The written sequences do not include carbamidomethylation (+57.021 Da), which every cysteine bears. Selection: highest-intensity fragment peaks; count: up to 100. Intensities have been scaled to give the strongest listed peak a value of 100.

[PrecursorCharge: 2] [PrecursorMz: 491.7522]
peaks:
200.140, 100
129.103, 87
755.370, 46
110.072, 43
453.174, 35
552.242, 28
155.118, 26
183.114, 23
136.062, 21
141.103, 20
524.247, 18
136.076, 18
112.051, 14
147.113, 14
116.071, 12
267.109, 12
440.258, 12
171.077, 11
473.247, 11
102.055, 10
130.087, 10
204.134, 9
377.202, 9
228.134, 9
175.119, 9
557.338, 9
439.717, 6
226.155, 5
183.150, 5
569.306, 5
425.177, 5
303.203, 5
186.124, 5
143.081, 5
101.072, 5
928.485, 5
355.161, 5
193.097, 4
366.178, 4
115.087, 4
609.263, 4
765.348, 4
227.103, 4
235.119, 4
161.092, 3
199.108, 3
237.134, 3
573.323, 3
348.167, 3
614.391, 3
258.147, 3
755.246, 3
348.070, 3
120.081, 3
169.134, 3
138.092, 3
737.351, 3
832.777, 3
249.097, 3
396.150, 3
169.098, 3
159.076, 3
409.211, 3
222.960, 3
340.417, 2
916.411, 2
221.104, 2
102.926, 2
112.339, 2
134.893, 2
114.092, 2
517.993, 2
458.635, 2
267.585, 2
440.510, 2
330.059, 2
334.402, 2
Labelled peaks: 102.055 is immonium E, 110.072 is immonium H, 129.103 is y1-H2O, 130.087 is y1-NH3, 147.113 is y1, 186.124 is y2-H2O, 200.140 is a2, 204.134 is y2, 228.134 is b2, 303.203 is y3, 348.167 is int(EHV-H2O), 366.178 is int(EHV), 396.150 is int(EEH), 440.258 is y4, 453.174 is int(GEEH), 569.306 is y5, 737.351 is y7-H2O, 755.370 is y7
Matches:
1. NIGEEHVGK (0.99)
Mods: none; Theoretical neutral mass: 981.4880 Da; Backbone bonds with an ion: 6 of 8; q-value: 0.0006; Neutral mass: 981.490 Da; Order not fixed by the main ion series: N1-I2, G3-E4

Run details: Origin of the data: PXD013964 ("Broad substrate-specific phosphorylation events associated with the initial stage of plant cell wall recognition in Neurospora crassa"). The sample was sourced from Neurospora crassa. Peptides were produced with trypsin as the protease. These spectra were measured on Q Exactive.